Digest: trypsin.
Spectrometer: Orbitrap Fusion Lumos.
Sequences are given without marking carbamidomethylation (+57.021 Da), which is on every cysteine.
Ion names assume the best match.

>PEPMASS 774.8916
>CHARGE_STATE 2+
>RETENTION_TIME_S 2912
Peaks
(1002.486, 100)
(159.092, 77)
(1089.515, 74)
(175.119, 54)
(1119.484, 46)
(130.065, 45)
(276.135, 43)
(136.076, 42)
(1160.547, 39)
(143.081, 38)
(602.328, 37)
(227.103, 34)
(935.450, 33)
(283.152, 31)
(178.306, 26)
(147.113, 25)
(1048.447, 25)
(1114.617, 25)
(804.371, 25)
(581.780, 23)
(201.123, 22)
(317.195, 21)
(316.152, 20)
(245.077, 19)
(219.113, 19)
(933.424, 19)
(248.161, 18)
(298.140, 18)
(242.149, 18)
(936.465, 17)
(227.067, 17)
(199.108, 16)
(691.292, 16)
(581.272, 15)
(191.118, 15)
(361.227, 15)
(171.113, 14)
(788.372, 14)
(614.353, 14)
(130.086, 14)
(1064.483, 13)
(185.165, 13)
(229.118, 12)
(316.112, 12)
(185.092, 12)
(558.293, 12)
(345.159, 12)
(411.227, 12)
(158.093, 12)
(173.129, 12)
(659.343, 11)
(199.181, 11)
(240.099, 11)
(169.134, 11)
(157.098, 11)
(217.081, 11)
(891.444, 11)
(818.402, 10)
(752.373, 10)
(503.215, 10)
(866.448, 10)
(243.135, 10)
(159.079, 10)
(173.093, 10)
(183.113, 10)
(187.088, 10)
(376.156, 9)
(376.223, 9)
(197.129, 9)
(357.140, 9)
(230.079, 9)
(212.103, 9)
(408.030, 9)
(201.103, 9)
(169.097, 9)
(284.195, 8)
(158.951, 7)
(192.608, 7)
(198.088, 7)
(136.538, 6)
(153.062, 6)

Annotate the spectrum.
{"175.12": "y1", "317.20": "y3", "602.33": "y6", "818.40": "y8", "1002.49": "y10", "1089.52": "y11", "1160.55": "y12", "219.11": "b2", "276.14": "b3", "158.09": "y1-17", "201.10": "b2-18", "191.12": "a2", "242.15": "internal GLA"}

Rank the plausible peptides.
AFGLASPSTN[+0.9840]GLDAAR, confident

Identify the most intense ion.
The peak at m/z 1002.486 belongs to y10, i.e. the last 10 residues (PSTNGLDAAR), charge 1+.

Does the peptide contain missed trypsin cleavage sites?
The peptide contains none.

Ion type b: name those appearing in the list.
b2 and b3.